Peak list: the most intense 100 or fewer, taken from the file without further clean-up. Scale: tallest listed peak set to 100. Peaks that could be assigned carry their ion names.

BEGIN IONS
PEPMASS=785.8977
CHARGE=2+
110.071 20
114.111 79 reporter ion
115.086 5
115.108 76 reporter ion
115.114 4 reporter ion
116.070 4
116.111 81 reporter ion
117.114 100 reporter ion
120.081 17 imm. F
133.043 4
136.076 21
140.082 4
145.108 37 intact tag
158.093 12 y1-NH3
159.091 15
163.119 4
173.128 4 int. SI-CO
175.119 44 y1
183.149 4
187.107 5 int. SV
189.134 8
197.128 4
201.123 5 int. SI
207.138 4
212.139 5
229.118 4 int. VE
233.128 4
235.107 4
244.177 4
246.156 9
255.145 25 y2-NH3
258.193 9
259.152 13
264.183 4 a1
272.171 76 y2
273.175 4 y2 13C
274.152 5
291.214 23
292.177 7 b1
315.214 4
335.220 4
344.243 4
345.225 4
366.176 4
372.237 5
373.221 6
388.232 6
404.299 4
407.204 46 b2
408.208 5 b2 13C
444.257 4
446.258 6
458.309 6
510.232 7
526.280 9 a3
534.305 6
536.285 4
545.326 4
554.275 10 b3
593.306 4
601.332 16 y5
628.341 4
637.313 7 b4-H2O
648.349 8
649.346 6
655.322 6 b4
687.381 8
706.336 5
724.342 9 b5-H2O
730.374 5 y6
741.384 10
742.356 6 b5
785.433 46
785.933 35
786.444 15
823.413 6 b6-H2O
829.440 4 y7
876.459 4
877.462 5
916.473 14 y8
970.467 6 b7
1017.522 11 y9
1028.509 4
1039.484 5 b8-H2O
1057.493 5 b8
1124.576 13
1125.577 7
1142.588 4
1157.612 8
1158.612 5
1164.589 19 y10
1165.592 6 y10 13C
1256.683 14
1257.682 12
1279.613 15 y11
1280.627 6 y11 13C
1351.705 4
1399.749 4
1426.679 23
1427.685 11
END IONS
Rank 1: (+144.10)-FDFTSVESIEPR
Estimated confidence: 99%
Precursor mass error: +0.7 ppm; Cleavages seen: 10 of 11; Organism: Mus musculus; Order not shown by the fragments: I9-E10

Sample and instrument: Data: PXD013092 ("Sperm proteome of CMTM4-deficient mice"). In terms of species, the sample is from Mus musculus. Experimental condition: material: sperm; itraq mix: Cmtm4 knockout and wild type. The digesting enzyme was trypsin. MS instrument: Q Exactive.